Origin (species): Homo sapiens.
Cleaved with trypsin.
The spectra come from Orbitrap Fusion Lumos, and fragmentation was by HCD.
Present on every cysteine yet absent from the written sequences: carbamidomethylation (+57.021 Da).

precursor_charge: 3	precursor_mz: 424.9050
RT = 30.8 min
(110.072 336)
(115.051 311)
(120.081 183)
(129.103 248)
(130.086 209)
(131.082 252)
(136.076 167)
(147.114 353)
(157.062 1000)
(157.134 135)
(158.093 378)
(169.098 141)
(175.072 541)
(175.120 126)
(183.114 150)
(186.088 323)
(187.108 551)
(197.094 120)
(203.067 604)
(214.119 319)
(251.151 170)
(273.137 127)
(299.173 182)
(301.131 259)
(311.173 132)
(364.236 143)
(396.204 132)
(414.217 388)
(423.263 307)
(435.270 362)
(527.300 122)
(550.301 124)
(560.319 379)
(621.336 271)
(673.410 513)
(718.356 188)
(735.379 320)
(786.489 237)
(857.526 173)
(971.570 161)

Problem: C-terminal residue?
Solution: Lysine (K).

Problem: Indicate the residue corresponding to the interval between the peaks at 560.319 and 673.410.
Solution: The match is leucine or isoleucine (L/I): gap 113.091, residue mass 113.084.

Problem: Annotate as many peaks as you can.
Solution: 147.114 (y1 +K), 423.263 (y3 +YL), 560.319 (y4 +H), 673.410 (y5 +I), 786.489 (y6 +I), 857.526 (y7 +A), 971.570 (y8 +N), 203.067 (b2 +SD), 129.103 (y1-H2O), 130.086 (y1-NH3), 175.072 (a2), 299.173 (internal NAI), 364.236 (internal IIH), 414.217 (internal IHY), 435.270 (internal AIIH), 527.300 (internal IIHY), 110.072 (imm. H), 136.076 (imm. Y)

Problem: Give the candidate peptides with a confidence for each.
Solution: SDVNAIIHYLK (99%)

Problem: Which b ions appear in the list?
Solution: b2.

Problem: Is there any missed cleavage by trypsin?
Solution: The peptide contains none.

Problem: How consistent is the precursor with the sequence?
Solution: The theoretical m/z is 424.9031, which gives an error of +4.5 ppm.

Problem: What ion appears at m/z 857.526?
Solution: Peak m/z 857.526 -> y7: the last 7 residues (AIIHYLK), charge 1+.